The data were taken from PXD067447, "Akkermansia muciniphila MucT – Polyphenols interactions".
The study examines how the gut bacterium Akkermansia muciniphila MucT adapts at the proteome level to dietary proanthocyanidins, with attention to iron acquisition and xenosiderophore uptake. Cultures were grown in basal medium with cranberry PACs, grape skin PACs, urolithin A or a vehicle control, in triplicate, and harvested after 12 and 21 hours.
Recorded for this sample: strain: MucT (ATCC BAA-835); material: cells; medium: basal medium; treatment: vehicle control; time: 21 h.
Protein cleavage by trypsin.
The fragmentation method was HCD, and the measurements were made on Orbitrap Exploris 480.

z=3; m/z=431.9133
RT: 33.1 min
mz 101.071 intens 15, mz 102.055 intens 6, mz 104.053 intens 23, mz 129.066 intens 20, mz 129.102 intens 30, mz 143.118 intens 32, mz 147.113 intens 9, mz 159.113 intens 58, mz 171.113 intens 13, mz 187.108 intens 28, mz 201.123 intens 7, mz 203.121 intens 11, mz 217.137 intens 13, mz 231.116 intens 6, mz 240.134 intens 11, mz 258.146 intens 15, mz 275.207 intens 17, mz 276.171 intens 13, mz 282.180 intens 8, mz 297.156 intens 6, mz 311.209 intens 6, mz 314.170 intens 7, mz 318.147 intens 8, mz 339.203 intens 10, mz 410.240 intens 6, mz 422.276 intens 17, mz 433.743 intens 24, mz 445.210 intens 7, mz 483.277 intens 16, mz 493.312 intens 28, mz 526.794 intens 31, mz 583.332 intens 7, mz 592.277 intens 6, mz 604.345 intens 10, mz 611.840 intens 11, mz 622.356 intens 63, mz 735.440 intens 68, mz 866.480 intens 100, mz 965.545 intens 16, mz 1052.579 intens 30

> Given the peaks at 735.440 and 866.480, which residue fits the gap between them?
They sit 131.040 apart, and that matches methionine (M) (residue mass 131.040).

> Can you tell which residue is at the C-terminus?
Lysine (K).

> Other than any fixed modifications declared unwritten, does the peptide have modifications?
Negative.

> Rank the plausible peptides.
AGLSVMIEAFKK
Estimated probability: 0.99

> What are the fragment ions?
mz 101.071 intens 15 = a2, mz 102.055 intens 6 = immonium E, mz 104.053 intens 23 = immonium M, mz 129.066 intens 20 = b2, mz 129.102 intens 30 = y1-H2O, mz 143.118 intens 32 = internal-GL-CO, mz 147.113 intens 9 = y1, mz 159.113 intens 58 = internal-SV-CO, mz 171.113 intens 13 = internal-GL, mz 187.108 intens 28 = internal-SV, mz 201.123 intens 7 = internal-LS, mz 203.121 intens 11 = internal-VM-CO, mz 217.137 intens 13 = ?, mz 231.116 intens 6 = internal-VM, mz 240.134 intens 11 = internal-GLS-H2O, mz 258.146 intens 15 = internal-GLS, mz 275.207 intens 17 = y2, mz 276.171 intens 13 = internal-FK, mz 282.180 intens 8 = ?, mz 297.156 intens 6 = ?, mz 311.209 intens 6 = ?, mz 314.170 intens 7 = internal-IEA, mz 318.147 intens 8 = internal-SVM, mz 339.203 intens 10 = ?, mz 410.240 intens 6 = b5-H2O, mz 422.276 intens 17 = y3, mz 433.743 intens 24 = y7++, mz 445.210 intens 7 = internal-MIEA, mz 483.277 intens 16 = y8++, mz 493.312 intens 28 = y4, mz 526.794 intens 31 = y9++, mz 583.332 intens 7 = y10++, mz 592.277 intens 6 = ?, mz 604.345 intens 10 = y5-H2O, mz 611.840 intens 11 = y11++, mz 622.356 intens 63 = y5, mz 735.440 intens 68 = y6, mz 866.480 intens 100 = y7, mz 965.545 intens 16 = y8, mz 1052.579 intens 30 = y9

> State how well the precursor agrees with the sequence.
From the calculated m/z, 431.9127, an error of +1.4 ppm follows.